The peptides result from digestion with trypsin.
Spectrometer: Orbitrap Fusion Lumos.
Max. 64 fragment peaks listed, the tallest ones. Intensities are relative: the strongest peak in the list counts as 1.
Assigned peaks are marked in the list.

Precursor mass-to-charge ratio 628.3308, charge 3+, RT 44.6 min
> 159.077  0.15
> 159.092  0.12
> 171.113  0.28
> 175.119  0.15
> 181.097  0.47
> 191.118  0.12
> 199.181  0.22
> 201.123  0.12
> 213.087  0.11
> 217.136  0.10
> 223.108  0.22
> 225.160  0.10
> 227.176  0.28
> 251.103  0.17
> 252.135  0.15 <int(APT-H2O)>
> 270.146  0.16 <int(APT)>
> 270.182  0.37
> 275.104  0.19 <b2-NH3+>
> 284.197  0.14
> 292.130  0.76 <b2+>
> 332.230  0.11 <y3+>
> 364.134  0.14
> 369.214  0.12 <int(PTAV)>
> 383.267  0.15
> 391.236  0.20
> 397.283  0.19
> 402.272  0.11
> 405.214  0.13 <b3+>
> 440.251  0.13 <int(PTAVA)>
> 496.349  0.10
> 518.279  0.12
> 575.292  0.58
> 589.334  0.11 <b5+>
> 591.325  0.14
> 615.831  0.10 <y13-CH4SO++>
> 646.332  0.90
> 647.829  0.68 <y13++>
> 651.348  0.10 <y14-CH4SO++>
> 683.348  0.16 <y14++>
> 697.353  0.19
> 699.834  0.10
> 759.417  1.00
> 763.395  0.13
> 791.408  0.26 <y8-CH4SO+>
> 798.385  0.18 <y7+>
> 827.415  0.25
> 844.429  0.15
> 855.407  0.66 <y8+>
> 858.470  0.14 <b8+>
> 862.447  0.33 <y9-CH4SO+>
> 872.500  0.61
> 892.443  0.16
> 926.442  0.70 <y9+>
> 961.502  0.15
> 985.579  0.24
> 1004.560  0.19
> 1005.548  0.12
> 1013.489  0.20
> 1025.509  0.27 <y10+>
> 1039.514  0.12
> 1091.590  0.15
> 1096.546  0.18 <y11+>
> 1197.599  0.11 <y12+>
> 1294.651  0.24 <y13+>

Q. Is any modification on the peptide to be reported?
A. Yes, specifically oxidation on M14.

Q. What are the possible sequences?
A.
1. YQILAPTAVAGGFM[Oxidation]DGKK (firm)

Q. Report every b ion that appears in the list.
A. b2, b3, b5 and b8.